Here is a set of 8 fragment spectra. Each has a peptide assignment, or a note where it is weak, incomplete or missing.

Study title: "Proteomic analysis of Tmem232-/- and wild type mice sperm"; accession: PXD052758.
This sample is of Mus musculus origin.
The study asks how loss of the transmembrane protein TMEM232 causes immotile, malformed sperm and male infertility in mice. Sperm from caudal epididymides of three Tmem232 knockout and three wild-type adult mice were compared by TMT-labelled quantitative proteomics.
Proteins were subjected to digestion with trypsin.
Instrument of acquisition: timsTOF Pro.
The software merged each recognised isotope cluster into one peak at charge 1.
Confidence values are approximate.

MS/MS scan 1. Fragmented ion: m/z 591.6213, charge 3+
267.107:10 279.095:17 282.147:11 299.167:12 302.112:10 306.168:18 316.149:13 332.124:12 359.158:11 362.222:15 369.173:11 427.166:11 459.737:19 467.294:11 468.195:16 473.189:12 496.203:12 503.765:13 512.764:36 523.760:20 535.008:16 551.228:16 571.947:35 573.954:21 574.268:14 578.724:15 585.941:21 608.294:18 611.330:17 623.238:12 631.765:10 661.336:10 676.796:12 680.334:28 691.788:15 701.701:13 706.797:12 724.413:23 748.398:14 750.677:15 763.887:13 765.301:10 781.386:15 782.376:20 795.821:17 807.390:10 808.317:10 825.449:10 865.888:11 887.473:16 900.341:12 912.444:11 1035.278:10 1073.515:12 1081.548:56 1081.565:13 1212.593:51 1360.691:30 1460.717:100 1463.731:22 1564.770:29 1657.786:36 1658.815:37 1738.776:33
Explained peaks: 611.330 = y5+ | 306.168 = y5++ | 724.413 = y6+ +L | 887.473 = y7+ +Y | 512.764 = y8++ +H | 1081.548 = y9+ +G | 1212.593 = y10+ +M | 680.334 = y11++ +F | 1460.717 = y12+ +T | 781.386 = y13++ +T | 1658.815 = y14+ +P | 503.765 = y8-H2O++ | 585.941 = precursor-NH3+++
Potential peptides:
* NPTTFMGHYLHEVAR, confident

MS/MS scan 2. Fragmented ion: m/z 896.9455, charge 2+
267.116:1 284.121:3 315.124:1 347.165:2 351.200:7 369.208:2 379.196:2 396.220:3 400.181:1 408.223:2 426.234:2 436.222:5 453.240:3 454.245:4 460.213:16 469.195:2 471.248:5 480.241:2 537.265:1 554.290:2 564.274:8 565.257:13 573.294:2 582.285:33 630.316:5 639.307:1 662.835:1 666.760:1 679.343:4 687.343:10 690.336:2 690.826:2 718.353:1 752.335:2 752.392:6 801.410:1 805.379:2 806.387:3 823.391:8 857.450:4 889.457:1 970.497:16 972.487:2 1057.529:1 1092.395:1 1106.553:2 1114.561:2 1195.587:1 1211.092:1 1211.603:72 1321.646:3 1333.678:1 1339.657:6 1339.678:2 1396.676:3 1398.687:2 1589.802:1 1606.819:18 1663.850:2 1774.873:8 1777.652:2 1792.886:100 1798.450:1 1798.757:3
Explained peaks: 347.165 = y3+ +GDR | 460.213 = y4+ +P[+15.9949] | 573.294 = y5+ +L | 630.316 = y6+ +G | 687.343 = y7+ +G | 857.450 = y9+ +GL | 970.497 = y10+ +P[+15.9949] | 1057.529 = y11+ +S | 1114.561 = y12+ +G | 1211.603 = y13+ +P | 1339.657 = y14+ +Q | 1396.676 = y15+ +G | 1606.819 = y17+ +PL | 1663.850 = y18+ +G | 284.121 = b3+ +EGP | 582.285 = b6+ +LGQ | 679.343 = b7+ +P | 823.391 = b9+ +GS | 1106.553 = b12+ +P[+15.9949]GL | 1333.678 = b15+ +GGL | 1321.646 = y14-H2O+ | 690.336 = y15-NH3++ | 1589.802 = y17-NH3+ | 379.196 = b4-H2O+ | 436.222 = b5-H2O+ | 564.274 = b6-H2O+ | 565.257 = b6-NH3+ | 718.353 = b8-H2O+ | 805.379 = b9-H2O+ | 554.290 = a6+ | 1792.886 = precursor+
Potential peptides:
* EGPLGQPGSP[+15.9949]GLGGLP[+15.9949]GDR, fairly confident

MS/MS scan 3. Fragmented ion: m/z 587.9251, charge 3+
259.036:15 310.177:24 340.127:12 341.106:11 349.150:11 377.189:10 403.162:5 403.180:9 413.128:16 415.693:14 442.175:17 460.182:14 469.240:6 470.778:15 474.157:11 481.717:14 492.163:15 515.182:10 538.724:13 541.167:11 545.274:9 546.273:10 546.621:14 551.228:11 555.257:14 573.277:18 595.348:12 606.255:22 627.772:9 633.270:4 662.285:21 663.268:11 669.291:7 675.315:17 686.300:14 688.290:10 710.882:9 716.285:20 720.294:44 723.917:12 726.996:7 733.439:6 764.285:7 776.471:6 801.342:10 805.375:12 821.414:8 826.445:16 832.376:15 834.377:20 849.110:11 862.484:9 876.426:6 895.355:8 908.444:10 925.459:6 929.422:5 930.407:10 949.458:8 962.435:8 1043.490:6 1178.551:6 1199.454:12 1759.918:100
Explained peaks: 310.177 = y2+ +YK | 801.342 = y6+ | 675.315 = y11++ | 413.128 = b3+ +DC[+57.0215]H | 663.268 = b5+ +HL | 720.294 = b6+ +G | 538.724 = b9++ +IQN[+0.9840] | 669.291 = b11++ +NF
Potential peptides:
* DC[+57.0215]HHLGIQN[+0.9840]NFDYK, leaning
* DC[+57.0215]HHLGIQNN[+0.9840]FDYK, doubtful
* DC[+57.0215]HHLGIQ[+0.9840]NNFDYK, doubtful

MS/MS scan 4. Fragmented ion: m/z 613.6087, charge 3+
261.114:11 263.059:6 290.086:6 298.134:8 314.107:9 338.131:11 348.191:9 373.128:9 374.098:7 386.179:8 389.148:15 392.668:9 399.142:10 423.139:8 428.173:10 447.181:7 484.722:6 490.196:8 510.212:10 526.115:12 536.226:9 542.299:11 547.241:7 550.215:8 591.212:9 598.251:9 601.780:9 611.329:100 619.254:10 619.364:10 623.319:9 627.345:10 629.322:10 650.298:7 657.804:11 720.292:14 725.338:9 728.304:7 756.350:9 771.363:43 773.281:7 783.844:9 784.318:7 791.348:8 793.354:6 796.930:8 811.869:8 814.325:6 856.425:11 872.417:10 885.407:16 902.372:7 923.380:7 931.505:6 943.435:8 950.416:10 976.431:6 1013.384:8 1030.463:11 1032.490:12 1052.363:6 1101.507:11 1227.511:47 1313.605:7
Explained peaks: 611.329 = y5+ | 771.363 = y6+ +C[+57.0215] | 386.179 = y6++ | 872.417 = y7+ +T | 943.435 = y8+ +A | 1030.463 = y9+ +S | 1101.507 = y10+ +A | 601.780 = y11++ +T | 348.191 = b3+ +TFV | 1313.605 = y12-H2O+ | 657.804 = y12-NH3++ | 619.254 = b5-H2O+ | 720.292 = b6-H2O+ | 791.348 = b7-H2O+ | 389.148 = int VC[+57.0215]E
Potential peptides:
* TFVC[+57.0215]ETASATC[+57.0215]PMVHK, confident

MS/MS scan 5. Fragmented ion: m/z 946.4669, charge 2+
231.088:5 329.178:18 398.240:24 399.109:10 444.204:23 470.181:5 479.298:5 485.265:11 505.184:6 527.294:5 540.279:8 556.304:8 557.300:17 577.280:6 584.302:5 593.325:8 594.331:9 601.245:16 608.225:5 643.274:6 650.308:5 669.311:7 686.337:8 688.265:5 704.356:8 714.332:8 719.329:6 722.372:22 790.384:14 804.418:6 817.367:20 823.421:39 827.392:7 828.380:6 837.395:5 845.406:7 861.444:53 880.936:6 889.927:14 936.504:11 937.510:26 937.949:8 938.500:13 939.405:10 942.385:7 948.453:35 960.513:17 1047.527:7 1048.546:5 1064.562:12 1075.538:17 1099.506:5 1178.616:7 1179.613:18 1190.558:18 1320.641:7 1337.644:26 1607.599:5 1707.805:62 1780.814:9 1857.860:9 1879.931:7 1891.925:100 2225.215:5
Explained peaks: 593.325 = y5+ | 722.372 = y6+ +E | 823.421 = y7+ +T | 936.504 = y8+ +L | 1064.562 = y9+ +Q | 1178.616 = y10+ +N | 1707.805 = y15+ | 889.927 = y16++ +A | 601.245 = b6+ | 714.332 = b7+ +L | 828.380 = b8+ +N | 704.356 = y6-H2O+ | 1047.527 = y9-NH3+ | 845.406 = y15-H2O++ | 939.405 = b9-NH3+ | 686.337 = a7+ | 937.949 = precursor-NH3++ | 1891.925 = precursor+
Potential peptides:
* LAEN[+0.9840]GDLNQLTEDFLAK, fairly confident

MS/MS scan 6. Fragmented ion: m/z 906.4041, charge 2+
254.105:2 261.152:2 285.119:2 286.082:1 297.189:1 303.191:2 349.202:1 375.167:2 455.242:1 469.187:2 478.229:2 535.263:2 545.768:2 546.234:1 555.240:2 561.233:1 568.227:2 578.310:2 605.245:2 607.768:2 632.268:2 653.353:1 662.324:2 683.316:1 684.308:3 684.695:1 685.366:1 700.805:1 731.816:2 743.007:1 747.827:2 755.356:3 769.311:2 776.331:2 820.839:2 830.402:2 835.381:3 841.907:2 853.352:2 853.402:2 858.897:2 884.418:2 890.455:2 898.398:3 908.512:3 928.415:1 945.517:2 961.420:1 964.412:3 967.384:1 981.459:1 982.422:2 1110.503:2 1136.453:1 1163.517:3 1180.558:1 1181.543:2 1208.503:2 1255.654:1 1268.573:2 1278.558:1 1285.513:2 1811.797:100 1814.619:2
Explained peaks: 261.152 = y2+ +NK | 662.324 = y6+ | 830.402 = y8+ +PA | 981.459 = y9+ +E[+21.9819] | 1180.558 = y11+ +AQ | 755.356 = y14++ +LES | 835.381 = y15++ +C[+57.0215] | 632.268 = b6+ | 1278.558 = b13+ | 964.412 = y9-NH3+ | 1163.517 = y11-NH3+
Potential peptides:
* AAC[+57.0215]LESAQEPAGAWSNK with a sodium ion in place of a proton (+21.982 Da); the site is not settled, tentative

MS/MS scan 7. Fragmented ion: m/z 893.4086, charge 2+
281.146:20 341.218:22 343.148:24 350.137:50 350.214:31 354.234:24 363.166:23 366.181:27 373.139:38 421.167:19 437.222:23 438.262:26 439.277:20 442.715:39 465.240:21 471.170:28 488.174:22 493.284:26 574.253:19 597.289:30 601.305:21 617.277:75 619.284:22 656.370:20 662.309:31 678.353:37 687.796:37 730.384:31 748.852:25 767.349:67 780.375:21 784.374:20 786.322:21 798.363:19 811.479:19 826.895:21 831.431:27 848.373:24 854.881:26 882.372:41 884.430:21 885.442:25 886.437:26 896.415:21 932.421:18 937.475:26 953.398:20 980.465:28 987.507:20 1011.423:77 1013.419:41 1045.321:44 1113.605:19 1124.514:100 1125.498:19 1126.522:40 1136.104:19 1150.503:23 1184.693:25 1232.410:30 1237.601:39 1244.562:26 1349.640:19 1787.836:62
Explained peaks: 767.349 = y6+ | 882.372 = y7+ +D | 1011.423 = y8+ +E | 1124.514 = y9+ +L | 1237.601 = y10+ +L | 350.137 = b3+ +ADY | 421.167 = b4+ +A | 662.309 = b6+ +QL | 1150.503 = b10+ | 619.284 = y5-NH3+ | 886.437 = b8-H2O+ | 363.166 = int YAQ
Potential peptides:
* ADYAQLLEDMQN[+0.9840]AFR, fairly confident
* ADYAQLLEDMQ[+0.9840]NAFR, doubtful

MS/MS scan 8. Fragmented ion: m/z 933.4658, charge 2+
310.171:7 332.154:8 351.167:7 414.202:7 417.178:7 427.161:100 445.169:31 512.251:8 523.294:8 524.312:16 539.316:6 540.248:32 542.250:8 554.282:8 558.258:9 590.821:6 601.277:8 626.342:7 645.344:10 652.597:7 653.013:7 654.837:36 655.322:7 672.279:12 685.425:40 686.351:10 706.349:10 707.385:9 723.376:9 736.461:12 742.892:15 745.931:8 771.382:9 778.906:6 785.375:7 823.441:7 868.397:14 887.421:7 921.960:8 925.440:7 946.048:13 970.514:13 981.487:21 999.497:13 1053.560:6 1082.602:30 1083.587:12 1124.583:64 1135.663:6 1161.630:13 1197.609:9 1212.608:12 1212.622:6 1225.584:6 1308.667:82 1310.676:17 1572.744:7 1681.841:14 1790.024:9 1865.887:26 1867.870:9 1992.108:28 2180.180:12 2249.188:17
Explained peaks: 310.171 = y2+ +YK | 524.312 = y4+ +TI | 736.461 = y6+ +VI | 1124.583 = y9+ +PC[+57.0215]M | 1308.667 = y11+ +PS | 654.837 = y11++ | 445.169 = b4+ | 558.258 = b5+ +L | 655.322 = b6+ +P | 554.282 = y9-NH3++ | 427.161 = b4-H2O+ | 540.248 = b5-H2O+ | 417.178 = a4+ | 672.279 = int PSPC[+57.0215]MV
Potential peptides:
* C[+39.9949]TISLPSPC[+57.0215]MVITIYK, doubtful